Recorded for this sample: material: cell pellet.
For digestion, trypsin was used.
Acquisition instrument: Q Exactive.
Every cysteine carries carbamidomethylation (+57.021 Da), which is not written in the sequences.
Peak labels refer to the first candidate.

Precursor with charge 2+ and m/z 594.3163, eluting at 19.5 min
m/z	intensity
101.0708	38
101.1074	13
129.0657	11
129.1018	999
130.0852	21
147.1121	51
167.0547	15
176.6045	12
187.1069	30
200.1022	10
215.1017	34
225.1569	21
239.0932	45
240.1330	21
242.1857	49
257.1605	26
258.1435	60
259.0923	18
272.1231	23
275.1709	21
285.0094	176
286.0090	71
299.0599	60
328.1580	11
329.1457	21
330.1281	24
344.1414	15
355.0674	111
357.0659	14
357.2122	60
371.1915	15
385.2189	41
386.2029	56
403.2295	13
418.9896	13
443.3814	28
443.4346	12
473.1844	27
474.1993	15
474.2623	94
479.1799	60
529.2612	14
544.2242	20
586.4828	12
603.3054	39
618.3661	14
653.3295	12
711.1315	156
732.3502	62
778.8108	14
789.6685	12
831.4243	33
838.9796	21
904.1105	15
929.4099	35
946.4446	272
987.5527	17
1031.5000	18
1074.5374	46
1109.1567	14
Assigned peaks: 147.1121: y(1) +K, 275.1709: y(2) +Q, 403.2295: y(3) +Q, 474.2623: y(4) +A, 603.3054: y(5) +E, 732.3502: y(6) +E, 831.4243: y(7) +V, 946.4446: y(8) +D, 1074.5374: y(9) +K, 242.1857: b(2) +LK, 357.2122: b(3) +D, 129.1018: y(1)-H2O, 130.0852: y(1)-NH3, 257.1605: y(2)-H2O, 258.1435: y(2)-NH3, 385.2189: y(3)-H2O, 386.2029: y(3)-NH3, 929.4099: y(8)-NH3, 529.2612: y(9)-NH3²⁺, 225.1569: b(2)-NH3, 328.1580: int. AQQ, 329.1457: int. EAQ, 330.1281: int. EEA, 344.1414: int. DVE, 473.1844: int. DVEE, 101.0708: immonium Q, 101.1074: immonium K
First choice: LKDVEEAQQK
Confidence: firm, 99%
Modifications: none | Precursor error: -1.1 ppm | Bond coverage: 9 of 9 | Precursor neutral mass: 1186.618 Da | Order not fixed by the main ion series: none